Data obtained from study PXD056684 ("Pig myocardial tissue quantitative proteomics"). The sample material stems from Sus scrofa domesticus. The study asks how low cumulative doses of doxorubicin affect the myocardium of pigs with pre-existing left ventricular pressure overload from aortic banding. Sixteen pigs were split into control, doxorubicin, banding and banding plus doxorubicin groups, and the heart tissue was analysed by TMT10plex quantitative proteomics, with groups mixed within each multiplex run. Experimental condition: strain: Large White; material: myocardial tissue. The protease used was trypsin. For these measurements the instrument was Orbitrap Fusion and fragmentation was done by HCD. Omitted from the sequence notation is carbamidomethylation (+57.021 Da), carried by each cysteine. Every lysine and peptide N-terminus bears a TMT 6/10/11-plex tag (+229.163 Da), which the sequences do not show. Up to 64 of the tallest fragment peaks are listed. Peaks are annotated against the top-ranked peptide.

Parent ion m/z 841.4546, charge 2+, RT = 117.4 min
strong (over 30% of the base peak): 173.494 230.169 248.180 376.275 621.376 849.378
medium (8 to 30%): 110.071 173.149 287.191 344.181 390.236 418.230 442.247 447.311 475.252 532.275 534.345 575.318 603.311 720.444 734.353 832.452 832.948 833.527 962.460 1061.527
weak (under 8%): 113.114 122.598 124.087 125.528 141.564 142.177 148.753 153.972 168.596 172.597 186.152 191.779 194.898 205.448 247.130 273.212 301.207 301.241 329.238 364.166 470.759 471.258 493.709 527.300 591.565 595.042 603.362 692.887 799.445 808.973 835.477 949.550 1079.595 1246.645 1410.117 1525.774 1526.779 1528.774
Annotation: 376.275 (y1), 447.311 (y2), 534.345 (y3), 621.376 (y4), 720.444 (y5), 833.527 (y6), 1079.595 (y8), 287.191 (b1), 418.230 (b2), 475.252 (b3), 532.275 (b4), 603.311 (b5), 734.353 (b6), 849.378 (b7), 962.460 (b8), 1061.527 (b9), 603.362 (y4-H2O), 390.236 (a2), 575.318 (a5), 832.452 (prec-H2O^2), 230.169 (whole tag), 832.948 (prec-H2O^2 iso1)
Putative peptide: GMGGAMDLVSSAK
Posterior probability: 99%
Modifications: only the fixed ones | Elemental formula: C65[13C]8H126N16[15N]2O22S2 | Monoisotopic mass: 1680.8945 Da | Precursor error: +0.1 ppm | Bonds covered: 12 of 12 | Precursor neutral mass: 1680.895 Da | Residues whose order the peaks leave open: none